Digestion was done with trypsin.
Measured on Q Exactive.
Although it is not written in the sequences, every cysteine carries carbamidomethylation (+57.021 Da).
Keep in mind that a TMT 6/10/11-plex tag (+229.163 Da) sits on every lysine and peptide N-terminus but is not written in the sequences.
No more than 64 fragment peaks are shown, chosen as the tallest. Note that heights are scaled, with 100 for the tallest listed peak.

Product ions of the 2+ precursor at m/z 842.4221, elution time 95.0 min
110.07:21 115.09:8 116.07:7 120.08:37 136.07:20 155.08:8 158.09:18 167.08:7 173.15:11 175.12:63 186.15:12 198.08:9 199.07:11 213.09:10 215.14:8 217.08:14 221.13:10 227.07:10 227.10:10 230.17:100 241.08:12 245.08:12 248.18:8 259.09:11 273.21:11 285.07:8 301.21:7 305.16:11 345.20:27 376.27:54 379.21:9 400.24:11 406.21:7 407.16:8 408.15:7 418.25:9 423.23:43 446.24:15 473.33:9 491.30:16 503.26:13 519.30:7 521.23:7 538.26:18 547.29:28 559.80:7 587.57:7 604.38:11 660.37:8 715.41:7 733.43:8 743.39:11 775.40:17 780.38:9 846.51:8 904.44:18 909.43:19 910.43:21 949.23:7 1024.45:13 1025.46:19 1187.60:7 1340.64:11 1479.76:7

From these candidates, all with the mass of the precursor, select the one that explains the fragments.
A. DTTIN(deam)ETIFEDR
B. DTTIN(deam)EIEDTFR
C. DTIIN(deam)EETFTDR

Answer: B
b and y ions matched to peaks: 10 for A, 12 for B and 4 for C.

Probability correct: 0.90
Fragment assignments: 120.08 [imm F], 158.09 [y1-NH3], 175.12 [y1], 230.17 [whole tag], 305.16 [y2-NH3], 345.20 [b1], 406.21 [y3-NH3], 418.25 [a2], 423.23 [y3], 446.24 [b2], 519.30 [a3], 521.23 [y4-NH3], 538.26 [y4], 547.29 [b3], 660.37 [b4], 775.40 [b5], 780.38 [y6], 904.44 [b6], 909.43 [y7], 910.43 [y7 isotope], 1024.45 [y8]